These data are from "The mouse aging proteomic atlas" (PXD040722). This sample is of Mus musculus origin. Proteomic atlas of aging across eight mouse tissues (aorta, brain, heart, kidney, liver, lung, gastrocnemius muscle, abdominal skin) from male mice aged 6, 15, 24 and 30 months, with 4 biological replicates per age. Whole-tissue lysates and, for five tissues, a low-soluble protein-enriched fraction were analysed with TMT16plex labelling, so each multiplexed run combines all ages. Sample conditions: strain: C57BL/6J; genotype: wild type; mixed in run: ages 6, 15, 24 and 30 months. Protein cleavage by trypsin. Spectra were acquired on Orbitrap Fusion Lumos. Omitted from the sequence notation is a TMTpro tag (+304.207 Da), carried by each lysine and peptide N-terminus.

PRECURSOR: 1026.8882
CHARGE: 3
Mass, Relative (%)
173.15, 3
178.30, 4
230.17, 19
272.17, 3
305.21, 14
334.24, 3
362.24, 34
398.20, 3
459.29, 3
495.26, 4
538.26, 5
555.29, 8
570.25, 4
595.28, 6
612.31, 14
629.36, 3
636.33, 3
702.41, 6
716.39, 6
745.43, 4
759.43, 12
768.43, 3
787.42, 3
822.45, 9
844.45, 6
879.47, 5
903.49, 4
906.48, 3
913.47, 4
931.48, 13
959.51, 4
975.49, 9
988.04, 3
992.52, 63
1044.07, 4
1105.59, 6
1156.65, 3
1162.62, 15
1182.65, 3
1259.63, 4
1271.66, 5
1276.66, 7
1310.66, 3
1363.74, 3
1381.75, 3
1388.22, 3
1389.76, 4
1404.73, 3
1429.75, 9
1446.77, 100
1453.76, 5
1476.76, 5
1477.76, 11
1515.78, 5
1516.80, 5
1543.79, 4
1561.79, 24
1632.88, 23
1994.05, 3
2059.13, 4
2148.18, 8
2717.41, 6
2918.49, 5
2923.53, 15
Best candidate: GPP[Oxidation]GSAGSPGKDGLNGLP[Oxidation]GPIGP[Oxidation]P[Oxidation]GPR
Conf.: 0.70
Runners-up: anything else (0.30)
Measured neutral mass: 3077.643 Da
Labelled peaks: 272.17: y2, 305.21: intact tag, 334.24: a1, 362.24: b1, 398.20: int NGLP[Oxidation], 459.29: b2, 538.26: y5-NH3, 555.29: y5, 595.28: y6-NH3, 612.31: y6, 629.36: b4, 702.41: int PGKD, 716.39: b5, 759.43: b11++, 787.42: b6, 822.45: y8, 844.45: b7, 879.47: y9, 903.49: a8, 906.48: y26+++, 913.47: b8-H2O, 931.48: b8, 975.49: y10-NH3, 992.52: y10, 1044.07: b17++, 1105.59: y11, 1162.62: y12, 1259.63: y13-NH3, 1276.66: y13, 1389.76: y14, 1429.75: y15-NH3, 1446.77: y15, 1543.79: y16-H2O, 1561.79: y16, 1632.88: b12, 2148.18: y19, 2717.41: y26